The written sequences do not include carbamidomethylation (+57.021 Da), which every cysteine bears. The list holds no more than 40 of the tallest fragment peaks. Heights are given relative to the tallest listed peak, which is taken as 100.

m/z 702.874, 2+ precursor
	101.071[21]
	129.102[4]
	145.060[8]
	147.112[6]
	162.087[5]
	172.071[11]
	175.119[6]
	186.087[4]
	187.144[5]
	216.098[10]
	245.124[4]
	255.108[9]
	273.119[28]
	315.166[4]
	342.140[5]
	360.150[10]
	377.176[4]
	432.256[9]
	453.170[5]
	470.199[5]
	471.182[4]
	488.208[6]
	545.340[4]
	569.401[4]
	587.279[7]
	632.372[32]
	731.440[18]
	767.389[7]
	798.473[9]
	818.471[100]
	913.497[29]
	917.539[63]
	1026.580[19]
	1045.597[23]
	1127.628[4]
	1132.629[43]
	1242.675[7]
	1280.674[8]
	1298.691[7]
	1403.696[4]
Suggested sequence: SGQSQVSVSLSGIR (firm)
Modifications: none
Calculated monoisotopic mass: 1403.7369 Da
Cleavages seen: 10 of 13
Organism: Flavobacterium johnsoniae
Measured neutral mass: 1403.733 Da
Assigned peaks:
	101.071[21] Imm-Q
	129.102[4] none
	145.060[8] b2
	147.112[6] none
	162.087[5] none
	172.071[11] none
	175.119[6] y1
	186.087[4] int GQ
	187.144[5] none
	216.098[10] int QS
	245.124[4] a3
	255.108[9] b3-H2O
	273.119[28] b3
	315.166[4] int SQV
	342.140[5] b4-H2O
	360.150[10] b4
	377.176[4] none
	432.256[9] y4
	453.170[5] none
	470.199[5] b5-H2O
	471.182[4] b5-NH3
	488.208[6] b5
	545.340[4] y5
	569.401[4] none
	587.279[7] b6
	632.372[32] y6
	731.440[18] y7
	767.389[7] none
	798.473[9] none
	818.471[100] y8
	913.497[29] none
	917.539[63] y9
	1026.580[19] none
	1045.597[23] y10
	1127.628[4] none
	1132.629[43] y11
	1242.675[7] y12-H2O
	1280.674[8] none
	1298.691[7] none
	1403.696[4] none

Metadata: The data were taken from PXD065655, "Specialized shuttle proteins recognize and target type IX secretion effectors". organism=Flavobacterium johnsoniae. Conditions of this sample: strain: CJ1827 (streptomycin-resistant derivative of ATCC 17061); material: cell lysate; medium: Casitone Yeast Extract (CYE); extract: anti-GFP co-immunoprecipitation after DSSO cross-linking. For digestion, trypsin was used. The mass spectrometer used for acquisition was Q Exactive Plus. The software merged each recognised isotope cluster into one peak at charge 1.